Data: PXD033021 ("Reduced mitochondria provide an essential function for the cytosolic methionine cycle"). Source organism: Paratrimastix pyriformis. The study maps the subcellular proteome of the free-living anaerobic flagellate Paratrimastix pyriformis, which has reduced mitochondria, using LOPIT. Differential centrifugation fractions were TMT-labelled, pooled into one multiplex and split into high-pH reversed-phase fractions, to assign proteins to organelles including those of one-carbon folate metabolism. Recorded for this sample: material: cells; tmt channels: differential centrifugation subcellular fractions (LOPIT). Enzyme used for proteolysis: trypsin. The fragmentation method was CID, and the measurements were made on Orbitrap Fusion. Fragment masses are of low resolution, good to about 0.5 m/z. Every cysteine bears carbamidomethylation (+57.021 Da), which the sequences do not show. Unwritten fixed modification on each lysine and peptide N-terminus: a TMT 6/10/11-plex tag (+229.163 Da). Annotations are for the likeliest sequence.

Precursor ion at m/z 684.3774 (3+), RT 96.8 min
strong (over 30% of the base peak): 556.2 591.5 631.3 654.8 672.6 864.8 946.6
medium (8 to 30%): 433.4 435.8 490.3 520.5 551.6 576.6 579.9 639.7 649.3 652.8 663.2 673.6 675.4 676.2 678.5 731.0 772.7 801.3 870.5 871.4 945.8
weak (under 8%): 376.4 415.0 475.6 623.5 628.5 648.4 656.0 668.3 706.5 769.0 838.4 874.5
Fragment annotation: 376.4 -> y1 | 433.4 -> y2 | 490.3 -> y3 | 551.6 -> b8^2+ | 579.9 -> b9^2+ | 591.5 -> y4 | 623.5 -> b10^2+ | 628.5 -> b4 | 678.5 -> y5 | 731.0 -> b12^2+ | 769.0 -> y13^2+ | 772.7 -> b13-H2O^2+ | 801.3 -> b14-H2O^2+ | 838.4 -> b15^2+
Candidate: GEVLM[Oxidation]VNIGSQSTGGK
Posterior probability: 90%
Modifications: oxidation on M5
Molecular formula: C81[13C]8H153N21[15N]2O29S
Error: -1.5 ppm
Cleavages seen: 10 of 15
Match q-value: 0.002
Protein: protein-synthesizing GTPase (PAPYR_2584, A0ABQ8UPN2)
Precursor neutral mass: 2050.110 Da
Residues the ladder does not order: G1-V3, M5-I8